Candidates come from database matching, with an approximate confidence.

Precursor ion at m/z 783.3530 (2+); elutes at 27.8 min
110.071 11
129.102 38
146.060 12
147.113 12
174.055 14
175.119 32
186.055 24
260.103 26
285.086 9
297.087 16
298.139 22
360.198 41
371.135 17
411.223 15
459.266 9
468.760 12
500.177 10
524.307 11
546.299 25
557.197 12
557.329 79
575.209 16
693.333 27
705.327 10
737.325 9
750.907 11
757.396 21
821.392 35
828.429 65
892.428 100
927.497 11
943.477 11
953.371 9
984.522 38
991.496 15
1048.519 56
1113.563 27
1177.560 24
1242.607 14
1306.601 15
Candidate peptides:
* GW(ox)EEGVAQM(ox)SVGQR	fair
Labelled peaks:
110.071 11 ?
129.102 38 ?
146.060 12 ?
147.113 12 ?
174.055 14 ?
175.119 32 y1
186.055 24 ?
260.103 26 b2
285.086 9 ?
297.087 16 ?
298.139 22 ?
360.198 41 y3
371.135 17 b3-H2O
411.223 15 ?
459.266 9 y4
468.760 12 ?
500.177 10 b4-H2O
524.307 11 ?
546.299 25 y5
557.197 12 b5-H2O
557.329 79 ?
575.209 16 b5
693.333 27 y6
705.327 10 ?
737.325 9 ?
750.907 11 ?
757.396 21 y7-CH4SO
821.392 35 y7
828.429 65 y8-CH4SO
892.428 100 y8
927.497 11 y9-CH4SO
943.477 11 ?
953.371 9 ?
984.522 38 y10-CH4SO
991.496 15 y9
1048.519 56 y10
1113.563 27 y11-CH4SO
1177.560 24 y11
1242.607 14 y12-CH4SO
1306.601 15 y12

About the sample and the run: Sample organism: Homo sapiens. Conditions of this sample: material: right atrium biopsy; clinical group: mitral valve regurgitation; fraction: 2. Proteins were subjected to digestion with trypsin. These are HCD spectra acquired on Q Exactive.